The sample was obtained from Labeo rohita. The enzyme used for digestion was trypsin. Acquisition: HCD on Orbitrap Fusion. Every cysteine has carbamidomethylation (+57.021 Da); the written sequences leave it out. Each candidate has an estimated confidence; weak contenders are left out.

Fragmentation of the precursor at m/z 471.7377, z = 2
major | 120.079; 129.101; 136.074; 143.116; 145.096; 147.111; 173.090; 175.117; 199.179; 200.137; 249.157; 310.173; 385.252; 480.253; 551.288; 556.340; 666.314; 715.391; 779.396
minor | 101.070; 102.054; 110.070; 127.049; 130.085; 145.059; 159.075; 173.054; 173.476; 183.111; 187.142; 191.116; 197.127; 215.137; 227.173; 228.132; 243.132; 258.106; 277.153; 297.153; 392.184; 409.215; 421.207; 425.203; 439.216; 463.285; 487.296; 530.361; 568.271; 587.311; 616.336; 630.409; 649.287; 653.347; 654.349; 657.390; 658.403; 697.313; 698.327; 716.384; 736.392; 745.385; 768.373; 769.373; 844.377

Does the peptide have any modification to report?
None to report.

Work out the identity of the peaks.
175.117	y1 +R
409.215	y3 +YA
480.253	y4 +A
551.288	y5 +A
666.314	y6 +D
779.396	y7 +L
277.153	b2 +YL
697.313	b6
649.287	y6-NH3
249.157	a2
258.106	internal-DAA
136.074	immonium Y

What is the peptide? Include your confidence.
YLDAAYAR
Certainty: near certain

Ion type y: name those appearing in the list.
y1, y3, y4, y5, y6 and y7.

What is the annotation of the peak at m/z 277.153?
The ion at m/z 277.153 is b2, corresponding to the first 2 residues (YL), charge 1+.

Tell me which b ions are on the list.
b2 and b6.